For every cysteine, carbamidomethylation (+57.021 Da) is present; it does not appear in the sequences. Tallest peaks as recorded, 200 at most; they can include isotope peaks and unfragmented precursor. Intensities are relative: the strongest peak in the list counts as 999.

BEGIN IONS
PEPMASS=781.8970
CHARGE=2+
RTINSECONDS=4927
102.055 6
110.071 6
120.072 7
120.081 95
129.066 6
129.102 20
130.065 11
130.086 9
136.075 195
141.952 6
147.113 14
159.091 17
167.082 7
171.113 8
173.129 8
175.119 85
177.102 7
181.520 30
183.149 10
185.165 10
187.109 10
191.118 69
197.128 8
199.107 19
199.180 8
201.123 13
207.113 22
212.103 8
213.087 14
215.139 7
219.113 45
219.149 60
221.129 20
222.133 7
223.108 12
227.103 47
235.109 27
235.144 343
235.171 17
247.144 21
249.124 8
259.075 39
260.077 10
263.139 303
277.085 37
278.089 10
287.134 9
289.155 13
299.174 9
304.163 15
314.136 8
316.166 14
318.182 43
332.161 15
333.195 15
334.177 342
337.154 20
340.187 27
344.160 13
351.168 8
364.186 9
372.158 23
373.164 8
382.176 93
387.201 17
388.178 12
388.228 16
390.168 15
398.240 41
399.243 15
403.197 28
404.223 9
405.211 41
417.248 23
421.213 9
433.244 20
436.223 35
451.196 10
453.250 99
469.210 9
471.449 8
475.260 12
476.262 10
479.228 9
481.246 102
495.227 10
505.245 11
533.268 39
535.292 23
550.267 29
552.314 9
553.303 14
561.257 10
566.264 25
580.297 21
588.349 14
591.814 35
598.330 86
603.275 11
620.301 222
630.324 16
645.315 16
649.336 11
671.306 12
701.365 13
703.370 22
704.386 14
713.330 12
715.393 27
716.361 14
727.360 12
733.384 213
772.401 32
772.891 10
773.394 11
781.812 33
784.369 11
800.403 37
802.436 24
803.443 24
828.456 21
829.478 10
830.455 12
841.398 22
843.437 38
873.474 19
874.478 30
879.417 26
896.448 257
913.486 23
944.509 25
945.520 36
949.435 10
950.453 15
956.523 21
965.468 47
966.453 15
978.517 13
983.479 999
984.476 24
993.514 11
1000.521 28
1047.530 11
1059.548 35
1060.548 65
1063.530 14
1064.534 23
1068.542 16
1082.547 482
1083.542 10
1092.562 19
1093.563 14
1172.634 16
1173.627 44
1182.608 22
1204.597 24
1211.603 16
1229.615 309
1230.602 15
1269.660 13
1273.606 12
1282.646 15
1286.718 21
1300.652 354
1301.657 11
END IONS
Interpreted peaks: 102.055 = immonium E, 120.081 = immonium F, 136.075 = immonium Y, 173.129 = internal LS-CO, 175.119 = y(1), 187.109 = internal VS, 191.118 = internal AF-CO, 201.123 = internal LS, 207.113 = internal YA-CO, 219.113 = internal AF, 219.149 = internal FV-CO, 235.109 = internal YA, 235.144 = a(2), 247.144 = internal FV, 263.139 = b(2), 287.134 = y(2)-NH3, 304.163 = y(2), 316.166 = b(3)-H2O, 318.182 = internal AFV, 334.177 = b(3), 364.186 = internal SYL, 382.176 = internal YAF, 387.201 = y(3)-H2O, 388.178 = y(3)-NH3, 405.211 = y(3), 453.250 = a(4), 481.246 = b(4), 533.268 = y(4), 603.275 = y(5)-NH3, 620.301 = y(5), 649.336 = b(6)-H2O, 716.361 = y(6)-NH3, 733.384 = y(6), 772.891 = precursor-H2O^2, 773.394 = precursor-H2O^2 isotope, 879.417 = y(7)-NH3, 896.448 = y(7), 965.468 = y(8)-H2O, 966.453 = y(8)-NH3, 983.479 = y(8), 984.476 = y(8) isotope, 1064.534 = y(9)-H2O, 1082.547 = y(9), 1083.542 = y(9) isotope, 1211.603 = y(10)-H2O, 1229.615 = y(10), 1282.646 = y(11)-H2O, 1300.652 = y(11), 1301.657 = y(11) isotope
Candidates:
* VYAFVSYLSQTER | 99%
Error: +1.1 ppm
Share of listed intensity explained: 71%
Cleavages seen: 11 of 12
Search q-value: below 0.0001
Residues the ladder does not order: V1-Y2
Likely co-fragmented peptide: EM[Oxidation]ILDAAVDIAGTAR, 2+, precursor 781.40. Ions: 277.085 = b(2), 390.168 = b(3), 404.223 = y(4), 475.260 = y(5), 588.349 = y(6), 703.370 = y(7), 802.436 = y(8), 873.474 = y(9), 1059.548 = y(11), 1172.634 = y(12)

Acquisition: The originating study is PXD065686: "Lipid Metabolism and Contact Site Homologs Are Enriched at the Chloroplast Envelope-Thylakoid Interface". Biological source: Lathyrus oleraceus. Protein digestion was performed with trypsin. MS/MS acquired on Orbitrap Eclipse.